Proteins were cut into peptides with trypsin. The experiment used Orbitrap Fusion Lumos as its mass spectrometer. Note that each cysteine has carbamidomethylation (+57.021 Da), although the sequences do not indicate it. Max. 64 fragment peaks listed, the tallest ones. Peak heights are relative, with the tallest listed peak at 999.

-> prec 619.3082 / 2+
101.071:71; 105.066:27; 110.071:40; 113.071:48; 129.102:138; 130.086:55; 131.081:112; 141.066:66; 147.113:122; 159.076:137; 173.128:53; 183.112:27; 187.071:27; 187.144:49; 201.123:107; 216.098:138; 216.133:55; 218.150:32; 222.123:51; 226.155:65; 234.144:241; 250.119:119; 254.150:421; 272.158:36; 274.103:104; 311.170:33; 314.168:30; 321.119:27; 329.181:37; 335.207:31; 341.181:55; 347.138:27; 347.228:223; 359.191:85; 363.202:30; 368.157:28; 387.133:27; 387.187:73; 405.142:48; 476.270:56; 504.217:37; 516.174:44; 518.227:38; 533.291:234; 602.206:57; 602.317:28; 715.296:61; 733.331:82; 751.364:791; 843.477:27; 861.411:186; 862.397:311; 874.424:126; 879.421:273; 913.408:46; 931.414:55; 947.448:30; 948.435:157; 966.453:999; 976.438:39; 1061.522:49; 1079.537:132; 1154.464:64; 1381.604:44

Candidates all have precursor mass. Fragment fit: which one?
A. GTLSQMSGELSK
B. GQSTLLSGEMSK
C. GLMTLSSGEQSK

Answer: A

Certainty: confident
Marked peaks: y1+ (147.113); y2+ (234.144); y3+ (347.228); y4+ (476.270); y5+ (533.291); y7+ (751.364); y8+ (879.421); y9+ (966.453); y10+ (1079.537); b2+ (159.076); b3+ (272.158); b4+ (359.191); y1-H2O+ (129.102); y1-NH3+ (130.086); y2-H2O+ (216.133); y6-H2O+ (602.317); y8-H2O+ (861.411); y8-NH3+ (862.397); y9-H2O+ (948.435); y10-H2O+ (1061.522); b2-H2O+ (141.066); b3-H2O+ (254.150); b4-H2O+ (341.181); a2+ (131.081); int. LS-CO (173.128); int. LS-H2O (183.112); int. GE (187.071); int. LS (201.123); int. SQ (216.098); int. SGE (274.103); int. LSQ-H2O (311.170); int. LSQ (329.181); int. SQM (347.138); int. SGEL (387.187); int. MSGE (405.142); imm. Q (101.071)